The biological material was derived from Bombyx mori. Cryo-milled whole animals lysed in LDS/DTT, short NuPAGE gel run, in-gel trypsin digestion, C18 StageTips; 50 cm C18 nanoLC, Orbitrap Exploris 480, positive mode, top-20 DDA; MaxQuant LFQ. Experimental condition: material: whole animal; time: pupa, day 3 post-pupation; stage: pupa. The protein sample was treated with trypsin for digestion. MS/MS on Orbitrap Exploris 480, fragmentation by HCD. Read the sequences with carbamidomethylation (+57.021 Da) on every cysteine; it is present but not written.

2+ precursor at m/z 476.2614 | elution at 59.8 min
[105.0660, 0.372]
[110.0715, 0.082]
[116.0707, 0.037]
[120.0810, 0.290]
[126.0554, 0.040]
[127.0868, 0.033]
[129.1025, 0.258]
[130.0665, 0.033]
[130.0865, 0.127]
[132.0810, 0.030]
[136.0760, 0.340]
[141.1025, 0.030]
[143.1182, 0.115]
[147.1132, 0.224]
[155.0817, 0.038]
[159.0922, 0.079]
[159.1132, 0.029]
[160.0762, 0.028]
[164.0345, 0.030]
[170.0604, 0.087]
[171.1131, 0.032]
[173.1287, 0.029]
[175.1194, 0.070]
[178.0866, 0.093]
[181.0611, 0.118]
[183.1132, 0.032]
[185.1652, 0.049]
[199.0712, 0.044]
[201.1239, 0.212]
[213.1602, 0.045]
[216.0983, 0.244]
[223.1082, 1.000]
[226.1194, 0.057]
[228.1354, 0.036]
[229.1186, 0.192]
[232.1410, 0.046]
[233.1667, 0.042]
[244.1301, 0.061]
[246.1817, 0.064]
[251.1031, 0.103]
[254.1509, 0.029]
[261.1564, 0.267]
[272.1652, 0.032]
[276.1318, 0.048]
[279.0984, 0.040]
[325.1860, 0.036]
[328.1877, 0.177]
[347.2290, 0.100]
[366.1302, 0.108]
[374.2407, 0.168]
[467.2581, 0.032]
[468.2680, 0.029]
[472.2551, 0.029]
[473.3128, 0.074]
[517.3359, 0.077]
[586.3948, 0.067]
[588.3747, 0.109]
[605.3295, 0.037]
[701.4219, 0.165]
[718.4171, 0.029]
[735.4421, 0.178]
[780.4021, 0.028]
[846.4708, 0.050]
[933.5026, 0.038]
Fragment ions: 147.1132 = y1 +K; 261.1564 = y2 +N; 374.2407 = y3 +I; 473.3128 = y4 +V; 586.3948 = y5 +L; 701.4219 = y6 +D; 251.1031 = b2 +SY; 366.1302 = b3 +D; 129.1025 = y1-18; 130.0865 = y1-17; 244.1301 = y2-17; 846.4708 = y7-18; 223.1082 = a2; 467.2581 = prec-18^2; 185.1652 = internal-LV-28; 201.1239 = internal-DL-28; 213.1602 = internal-LV; 228.1354 = internal-IN; 229.1186 = internal-DL; 279.0984 = internal-YD; 328.1877 = internal-DLV; 136.0760 = imm Y
Candidates, best first:
1) SYDLVINK, 99%
Mods: none
Chemical formula: C43H70N10O14
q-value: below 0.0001
Precursor neutral mass: 950.508 Da
Residues the ladder does not order: S1-Y2
Likely co-fragmented peptide: SQFAGLTVK, charge 2, m/z 475.77; its peaks: 216.0983 = b2; 246.1817 = y2; 347.2290 = y3; 517.3359 = y5; 588.3747 = y6; 735.4421 = y7